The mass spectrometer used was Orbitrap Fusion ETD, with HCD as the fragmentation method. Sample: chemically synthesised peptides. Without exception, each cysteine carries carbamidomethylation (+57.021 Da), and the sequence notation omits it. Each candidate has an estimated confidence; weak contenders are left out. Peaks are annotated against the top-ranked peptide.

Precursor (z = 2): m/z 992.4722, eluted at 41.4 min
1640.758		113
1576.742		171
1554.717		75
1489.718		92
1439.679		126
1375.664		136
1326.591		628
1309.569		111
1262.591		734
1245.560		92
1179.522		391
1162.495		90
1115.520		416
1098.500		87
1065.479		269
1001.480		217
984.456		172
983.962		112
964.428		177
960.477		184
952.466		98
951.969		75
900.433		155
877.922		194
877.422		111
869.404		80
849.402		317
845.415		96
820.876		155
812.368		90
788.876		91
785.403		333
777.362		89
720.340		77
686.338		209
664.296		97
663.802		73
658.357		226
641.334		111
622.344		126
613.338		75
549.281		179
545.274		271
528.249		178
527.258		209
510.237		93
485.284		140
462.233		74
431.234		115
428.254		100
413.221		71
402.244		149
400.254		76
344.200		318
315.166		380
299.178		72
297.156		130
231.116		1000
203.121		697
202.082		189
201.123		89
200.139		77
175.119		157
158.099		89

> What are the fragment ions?
175.119 y1 +R | 402.244 y3 +NL | 549.281 y4 +M[+15.9949] | 686.338 y5 +H | 849.402 y6 +Y | 964.428 y7 +D | 1065.479 y8 +T | 1179.522 y9 +N | 1326.591 y10 +F | 663.802 y10^2 | 1439.679 y11 +I | 720.340 y11^2 | 777.362 y12^2 +N | 1640.758 y13 +S | 820.876 y13^2 | 877.422 y14^2 +I | 231.116 b2 +MV | 344.200 b3 +I | 431.234 b4 +S | 545.274 b5 +N | 658.357 b6 +I | 485.284 y4-64 | 622.344 y5-64 | 785.403 y6-64 | 900.433 y7-64 | 1001.480 y8-64 | 1115.520 y9-64 | 1162.495 y9-17 | 1262.591 y10-64 | 1309.569 y10-17 | 1375.664 y11-64 | 1489.718 y12-64 | 1576.742 y13-64 | 788.876 y13-64^2 | 812.368 y13-17^2 | 845.415 y14-64^2 | 413.221 b4-18 | 527.258 b5-18 | 528.249 b5-17 | 641.334 b6-17 | 203.121 a2 | 960.477 parent-64^2 | 983.962 parent-17^2 | 201.123 int(IS) | 202.082 int(SN) | 297.156 int(ISN-18) | 315.166 int(ISN) | 428.254 int(ISNI) | 462.233 int(SNIF) | 664.296 y10^2 13C | 877.922 y14^2 13C | 984.456 parent-17^2 13C

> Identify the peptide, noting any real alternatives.
MVISNIFNTDYHM[+15.9949]NLR
Probability: 99%
Could also be: none found

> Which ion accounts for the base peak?
Peak m/z 231.116 -> b2: the first 2 residues (MV), charge 1+.

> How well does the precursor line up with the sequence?
By calculation the m/z is 992.4744, which means an error of -2.2 ppm.

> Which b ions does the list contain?
b2, b3, b4, b5 and b6.

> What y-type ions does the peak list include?
y1, y3, y4, y5, y6, y7, y8, y9, y10, y11, y12, y13 and y14.